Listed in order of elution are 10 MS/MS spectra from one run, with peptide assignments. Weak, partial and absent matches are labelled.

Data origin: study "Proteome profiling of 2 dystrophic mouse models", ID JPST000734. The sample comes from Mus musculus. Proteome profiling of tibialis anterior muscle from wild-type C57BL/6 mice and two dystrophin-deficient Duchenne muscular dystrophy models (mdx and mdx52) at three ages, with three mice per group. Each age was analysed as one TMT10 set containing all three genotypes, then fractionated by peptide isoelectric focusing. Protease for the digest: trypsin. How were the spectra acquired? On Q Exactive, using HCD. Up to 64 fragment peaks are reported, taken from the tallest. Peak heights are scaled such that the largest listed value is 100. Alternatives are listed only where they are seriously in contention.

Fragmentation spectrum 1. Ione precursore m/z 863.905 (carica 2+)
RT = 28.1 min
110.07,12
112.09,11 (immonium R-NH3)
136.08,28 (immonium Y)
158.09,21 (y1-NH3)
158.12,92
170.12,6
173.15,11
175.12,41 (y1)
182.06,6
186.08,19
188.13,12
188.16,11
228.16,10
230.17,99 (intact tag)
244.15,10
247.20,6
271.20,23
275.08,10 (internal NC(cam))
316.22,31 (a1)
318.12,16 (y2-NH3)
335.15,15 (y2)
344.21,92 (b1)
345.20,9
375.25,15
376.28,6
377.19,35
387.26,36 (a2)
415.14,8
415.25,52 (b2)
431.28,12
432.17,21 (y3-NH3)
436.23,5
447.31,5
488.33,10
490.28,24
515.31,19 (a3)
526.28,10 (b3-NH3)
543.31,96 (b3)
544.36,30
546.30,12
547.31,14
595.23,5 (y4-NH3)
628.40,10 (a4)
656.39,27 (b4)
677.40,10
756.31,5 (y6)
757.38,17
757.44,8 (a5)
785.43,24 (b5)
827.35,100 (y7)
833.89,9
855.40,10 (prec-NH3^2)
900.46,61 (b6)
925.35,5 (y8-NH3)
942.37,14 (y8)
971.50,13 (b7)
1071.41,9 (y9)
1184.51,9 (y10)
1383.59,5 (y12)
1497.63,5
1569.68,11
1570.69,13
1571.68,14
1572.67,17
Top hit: (tmt)-NAQLEDAGSYNC(cam)R (prob. 99%)

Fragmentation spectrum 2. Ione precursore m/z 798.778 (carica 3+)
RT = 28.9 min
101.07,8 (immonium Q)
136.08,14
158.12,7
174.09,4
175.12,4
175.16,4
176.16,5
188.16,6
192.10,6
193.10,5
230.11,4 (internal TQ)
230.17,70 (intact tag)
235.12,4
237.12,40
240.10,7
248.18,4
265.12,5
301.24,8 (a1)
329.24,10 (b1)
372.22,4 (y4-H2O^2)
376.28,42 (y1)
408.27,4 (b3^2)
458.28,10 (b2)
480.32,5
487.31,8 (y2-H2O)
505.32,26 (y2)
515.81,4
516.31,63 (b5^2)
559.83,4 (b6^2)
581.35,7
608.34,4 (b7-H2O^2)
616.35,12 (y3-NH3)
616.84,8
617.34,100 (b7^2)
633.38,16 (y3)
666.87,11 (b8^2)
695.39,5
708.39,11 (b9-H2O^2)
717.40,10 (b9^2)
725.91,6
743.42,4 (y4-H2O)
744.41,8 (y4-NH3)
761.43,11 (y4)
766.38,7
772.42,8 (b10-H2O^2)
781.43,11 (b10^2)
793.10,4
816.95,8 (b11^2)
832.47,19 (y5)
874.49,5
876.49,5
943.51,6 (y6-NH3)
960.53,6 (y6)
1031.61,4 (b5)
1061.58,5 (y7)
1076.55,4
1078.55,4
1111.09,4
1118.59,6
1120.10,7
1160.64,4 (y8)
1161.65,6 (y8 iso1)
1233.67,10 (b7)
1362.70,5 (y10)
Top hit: (tmt)-VEK(tmt)TDSDVTQAQQEK(tmt) picked at isotope +1 (prob. 99%)

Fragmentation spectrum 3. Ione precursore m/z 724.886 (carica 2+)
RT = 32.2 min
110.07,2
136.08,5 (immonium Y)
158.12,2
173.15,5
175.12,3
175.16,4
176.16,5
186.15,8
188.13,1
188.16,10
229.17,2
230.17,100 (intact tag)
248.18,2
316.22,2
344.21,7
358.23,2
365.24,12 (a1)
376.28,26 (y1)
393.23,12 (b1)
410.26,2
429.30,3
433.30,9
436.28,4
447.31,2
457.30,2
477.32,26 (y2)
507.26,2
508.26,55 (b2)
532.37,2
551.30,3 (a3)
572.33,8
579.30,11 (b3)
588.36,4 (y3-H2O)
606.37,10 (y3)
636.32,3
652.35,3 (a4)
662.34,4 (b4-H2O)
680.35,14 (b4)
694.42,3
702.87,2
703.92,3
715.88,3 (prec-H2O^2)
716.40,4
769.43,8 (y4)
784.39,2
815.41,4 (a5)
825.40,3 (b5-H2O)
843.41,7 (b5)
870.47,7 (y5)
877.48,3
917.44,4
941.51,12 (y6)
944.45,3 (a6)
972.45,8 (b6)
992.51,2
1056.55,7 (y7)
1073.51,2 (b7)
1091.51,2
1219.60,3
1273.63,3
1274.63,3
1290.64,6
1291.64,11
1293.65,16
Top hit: (tmt)-YDATYETK(tmt) (prob. 99%)

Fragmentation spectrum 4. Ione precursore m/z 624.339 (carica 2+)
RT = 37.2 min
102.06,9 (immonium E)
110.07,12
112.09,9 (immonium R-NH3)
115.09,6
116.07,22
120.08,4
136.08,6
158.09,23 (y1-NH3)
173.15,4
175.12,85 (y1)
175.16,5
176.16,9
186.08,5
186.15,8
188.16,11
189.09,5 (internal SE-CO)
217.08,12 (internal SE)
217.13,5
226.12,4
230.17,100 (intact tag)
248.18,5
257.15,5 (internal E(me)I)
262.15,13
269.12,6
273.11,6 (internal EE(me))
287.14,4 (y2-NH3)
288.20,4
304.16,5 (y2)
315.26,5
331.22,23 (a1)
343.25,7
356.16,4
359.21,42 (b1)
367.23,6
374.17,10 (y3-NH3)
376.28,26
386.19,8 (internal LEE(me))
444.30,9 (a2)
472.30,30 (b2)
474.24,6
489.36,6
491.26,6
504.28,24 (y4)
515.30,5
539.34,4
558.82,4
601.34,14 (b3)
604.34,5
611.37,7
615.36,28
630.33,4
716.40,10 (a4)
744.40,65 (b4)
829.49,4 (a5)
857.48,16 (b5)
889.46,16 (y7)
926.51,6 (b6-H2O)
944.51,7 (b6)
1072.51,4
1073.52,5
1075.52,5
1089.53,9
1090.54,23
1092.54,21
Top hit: (tmt)-ELEE(me)ISER (prob. 30%) / (tmt)-ELE(me)EISER (prob. 30%) / (tmt)-ELE(me)ELSER (prob. 30%)

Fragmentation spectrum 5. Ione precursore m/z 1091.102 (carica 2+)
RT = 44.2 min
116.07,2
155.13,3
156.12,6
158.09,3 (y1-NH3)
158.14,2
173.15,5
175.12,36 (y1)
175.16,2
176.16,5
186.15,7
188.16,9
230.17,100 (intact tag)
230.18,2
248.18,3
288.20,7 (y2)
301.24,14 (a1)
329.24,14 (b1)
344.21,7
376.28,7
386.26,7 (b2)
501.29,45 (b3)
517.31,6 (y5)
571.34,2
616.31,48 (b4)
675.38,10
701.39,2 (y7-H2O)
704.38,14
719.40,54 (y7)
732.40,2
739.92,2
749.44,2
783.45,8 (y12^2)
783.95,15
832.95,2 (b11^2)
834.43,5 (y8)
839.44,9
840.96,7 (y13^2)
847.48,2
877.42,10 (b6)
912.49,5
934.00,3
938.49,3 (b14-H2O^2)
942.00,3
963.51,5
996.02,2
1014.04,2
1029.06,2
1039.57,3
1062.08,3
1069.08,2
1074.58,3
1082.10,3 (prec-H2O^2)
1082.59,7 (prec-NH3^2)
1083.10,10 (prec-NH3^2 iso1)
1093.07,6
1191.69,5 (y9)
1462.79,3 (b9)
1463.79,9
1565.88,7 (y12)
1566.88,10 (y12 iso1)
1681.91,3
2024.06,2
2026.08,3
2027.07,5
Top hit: (tmt)-VGDDAW(kyn)IK(tmt)DTTGTALR (prob. 90%)

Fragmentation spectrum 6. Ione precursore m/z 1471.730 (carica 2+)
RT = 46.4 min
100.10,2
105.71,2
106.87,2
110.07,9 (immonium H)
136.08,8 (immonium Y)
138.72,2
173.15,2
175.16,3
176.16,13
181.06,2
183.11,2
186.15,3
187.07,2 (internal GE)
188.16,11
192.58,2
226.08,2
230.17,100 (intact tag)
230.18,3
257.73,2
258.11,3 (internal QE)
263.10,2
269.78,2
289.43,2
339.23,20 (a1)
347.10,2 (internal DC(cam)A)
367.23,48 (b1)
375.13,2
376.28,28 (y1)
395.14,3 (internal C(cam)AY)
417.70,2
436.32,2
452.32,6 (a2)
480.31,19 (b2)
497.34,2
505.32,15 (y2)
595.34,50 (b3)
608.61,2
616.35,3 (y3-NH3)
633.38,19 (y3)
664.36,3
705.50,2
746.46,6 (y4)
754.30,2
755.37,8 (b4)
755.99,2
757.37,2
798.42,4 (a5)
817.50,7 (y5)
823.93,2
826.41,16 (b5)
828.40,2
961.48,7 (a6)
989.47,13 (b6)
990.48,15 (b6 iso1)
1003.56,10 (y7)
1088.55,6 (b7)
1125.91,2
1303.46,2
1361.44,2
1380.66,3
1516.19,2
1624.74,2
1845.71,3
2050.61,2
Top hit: (tmt)-HIDC(cam)AYVYQNESEVGEAIQEK(tmt) picked at isotope +2 (prob. 95%)

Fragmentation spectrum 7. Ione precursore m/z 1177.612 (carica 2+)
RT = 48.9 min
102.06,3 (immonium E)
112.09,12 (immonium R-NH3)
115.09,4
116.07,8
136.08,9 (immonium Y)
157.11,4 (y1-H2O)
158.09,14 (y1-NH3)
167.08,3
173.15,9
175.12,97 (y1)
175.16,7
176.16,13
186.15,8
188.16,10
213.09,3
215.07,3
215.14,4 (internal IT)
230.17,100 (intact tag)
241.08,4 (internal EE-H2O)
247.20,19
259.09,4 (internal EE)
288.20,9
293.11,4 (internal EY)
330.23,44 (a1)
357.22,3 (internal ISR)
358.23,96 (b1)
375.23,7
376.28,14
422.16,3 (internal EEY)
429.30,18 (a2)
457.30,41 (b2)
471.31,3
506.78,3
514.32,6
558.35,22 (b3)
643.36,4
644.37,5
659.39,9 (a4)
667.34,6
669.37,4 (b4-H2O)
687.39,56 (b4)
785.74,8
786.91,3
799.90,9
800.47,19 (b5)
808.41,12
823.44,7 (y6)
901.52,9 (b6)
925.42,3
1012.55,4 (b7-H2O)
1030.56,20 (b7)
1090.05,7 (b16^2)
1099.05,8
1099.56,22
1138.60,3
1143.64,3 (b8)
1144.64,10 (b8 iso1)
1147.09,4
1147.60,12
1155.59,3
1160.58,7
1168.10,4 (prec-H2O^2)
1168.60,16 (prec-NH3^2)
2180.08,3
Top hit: (tmt)-QVTEITEIEEEYEISRR picked at isotope +1 (prob. 99%)

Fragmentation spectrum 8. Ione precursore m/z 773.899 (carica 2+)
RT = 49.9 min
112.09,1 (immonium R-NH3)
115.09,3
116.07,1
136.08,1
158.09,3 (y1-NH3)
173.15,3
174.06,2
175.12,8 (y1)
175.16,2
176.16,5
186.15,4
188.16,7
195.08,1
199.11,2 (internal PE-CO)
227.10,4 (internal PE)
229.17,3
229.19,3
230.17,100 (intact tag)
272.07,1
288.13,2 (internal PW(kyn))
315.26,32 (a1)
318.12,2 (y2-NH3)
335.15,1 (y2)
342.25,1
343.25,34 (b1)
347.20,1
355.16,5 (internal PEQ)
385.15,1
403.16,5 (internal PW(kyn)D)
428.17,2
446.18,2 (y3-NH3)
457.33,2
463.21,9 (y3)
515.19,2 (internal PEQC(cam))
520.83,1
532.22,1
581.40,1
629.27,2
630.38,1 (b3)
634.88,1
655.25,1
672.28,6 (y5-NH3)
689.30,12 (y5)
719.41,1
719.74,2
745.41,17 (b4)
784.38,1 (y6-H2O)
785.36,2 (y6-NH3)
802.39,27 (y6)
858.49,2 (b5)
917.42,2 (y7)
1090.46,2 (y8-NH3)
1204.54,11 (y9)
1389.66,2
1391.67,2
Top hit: (tmt)-LPW(kyn)DIPEQC(cam)R (prob. 90%)

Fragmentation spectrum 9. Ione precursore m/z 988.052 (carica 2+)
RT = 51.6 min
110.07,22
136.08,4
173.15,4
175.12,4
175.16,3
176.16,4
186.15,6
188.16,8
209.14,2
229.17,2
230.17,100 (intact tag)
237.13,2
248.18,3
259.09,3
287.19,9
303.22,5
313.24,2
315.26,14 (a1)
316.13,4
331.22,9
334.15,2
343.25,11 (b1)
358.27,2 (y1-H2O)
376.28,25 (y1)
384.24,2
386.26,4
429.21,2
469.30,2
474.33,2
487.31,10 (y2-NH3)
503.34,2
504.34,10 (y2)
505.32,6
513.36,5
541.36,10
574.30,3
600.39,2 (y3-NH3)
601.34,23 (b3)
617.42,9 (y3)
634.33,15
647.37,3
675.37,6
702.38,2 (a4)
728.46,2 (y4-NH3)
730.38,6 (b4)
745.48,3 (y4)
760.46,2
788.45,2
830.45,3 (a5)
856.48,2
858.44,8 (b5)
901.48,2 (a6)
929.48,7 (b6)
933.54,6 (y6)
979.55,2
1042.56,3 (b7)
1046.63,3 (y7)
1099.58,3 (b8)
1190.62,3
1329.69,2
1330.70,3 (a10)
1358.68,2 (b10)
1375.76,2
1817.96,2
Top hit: (tmt)-IE(me)DEQALGMQLQK(tmt) (prob. 75%) / (tmt)-IED(me)EQALGMQLQK(tmt) (prob. 15%)

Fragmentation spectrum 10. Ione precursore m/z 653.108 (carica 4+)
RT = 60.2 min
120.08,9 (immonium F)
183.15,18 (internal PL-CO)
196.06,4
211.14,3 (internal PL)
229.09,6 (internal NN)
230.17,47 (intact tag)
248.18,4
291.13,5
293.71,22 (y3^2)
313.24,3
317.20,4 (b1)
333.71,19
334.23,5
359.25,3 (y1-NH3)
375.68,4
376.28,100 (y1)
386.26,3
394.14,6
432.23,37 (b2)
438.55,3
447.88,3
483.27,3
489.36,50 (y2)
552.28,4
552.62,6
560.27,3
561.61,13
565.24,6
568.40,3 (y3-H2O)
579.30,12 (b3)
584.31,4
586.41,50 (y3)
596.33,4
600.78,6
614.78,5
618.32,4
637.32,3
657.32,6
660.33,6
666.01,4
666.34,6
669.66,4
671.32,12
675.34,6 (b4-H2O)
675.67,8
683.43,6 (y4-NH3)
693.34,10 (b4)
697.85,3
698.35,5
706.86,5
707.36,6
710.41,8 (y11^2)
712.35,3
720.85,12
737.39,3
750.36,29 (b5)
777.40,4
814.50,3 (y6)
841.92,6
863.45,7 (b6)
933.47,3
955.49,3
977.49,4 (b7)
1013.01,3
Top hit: (tmt)-SDFNGLNNVLVIELGGNPLK(tmt) plus a calcium ion in place of two protons (+37.947 Da), site not determined (prob. 90%)